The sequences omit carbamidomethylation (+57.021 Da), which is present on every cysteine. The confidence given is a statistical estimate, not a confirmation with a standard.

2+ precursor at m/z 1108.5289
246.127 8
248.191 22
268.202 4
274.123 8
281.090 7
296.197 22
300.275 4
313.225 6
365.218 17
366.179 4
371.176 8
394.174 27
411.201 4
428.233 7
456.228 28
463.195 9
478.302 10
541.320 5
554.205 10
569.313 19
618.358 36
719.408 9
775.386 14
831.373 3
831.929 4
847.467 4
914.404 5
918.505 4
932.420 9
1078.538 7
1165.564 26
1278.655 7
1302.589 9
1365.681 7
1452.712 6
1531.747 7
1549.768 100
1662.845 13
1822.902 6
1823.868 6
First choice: S[Phospho]LLCLPSSISCAQTPCIPK[Label:2H(4)] 0.99
Modified residues: phosphorylation on S1 and a SILAC label on K19
Formula: C90H151[2H]4N24O32PS3
Explained intensity: 80%
From protein: Pro-interleukin-16 (IL16, Q14005)
Residues: 1001-1019
Taxon: Homo sapiens
Ion assignments: 248.191 = y2 | 618.358 = y5 | 719.408 = y6 | 847.467 = y7 | 918.505 = y8 | 1078.538 = y9 | 1165.564 = y10 | 1278.655 = y11 | 1365.681 = y12 | 1452.712 = y13 | 1549.768 = y14 | 775.386 = y14^2+ | 1662.845 = y15 | 831.929 = y15^2+ | 281.090 = b2 | 394.174 = b3 | 554.205 = b4 | 1531.747 = y14-18 | 296.197 = b3-98 | 456.228 = b4-98 | 569.313 = b5-98 | 366.179 = a3 | 246.127 = int(LC-28) | 274.123 = int(LC) | 371.176 = int(CLP)

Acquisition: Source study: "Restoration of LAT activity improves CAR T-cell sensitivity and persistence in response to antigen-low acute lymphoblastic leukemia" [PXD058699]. Species of origin: Homo sapiens. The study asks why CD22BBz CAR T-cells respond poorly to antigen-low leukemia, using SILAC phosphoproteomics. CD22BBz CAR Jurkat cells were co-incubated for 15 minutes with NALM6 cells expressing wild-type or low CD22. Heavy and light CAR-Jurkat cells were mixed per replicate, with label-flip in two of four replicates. Sample conditions: strain: Jurkat (CD22BBz CAR clone) co-incubated with NALM6; material: cells; time: 15 min co-incubation; extract: phosphopeptides (TiO2 and Fe-NTA enrichment); fraction: high pH fraction 5. The enzyme used for digestion was trypsin. Peptides were fragmented with HCD and the spectra were recorded on Q Exactive HF-X.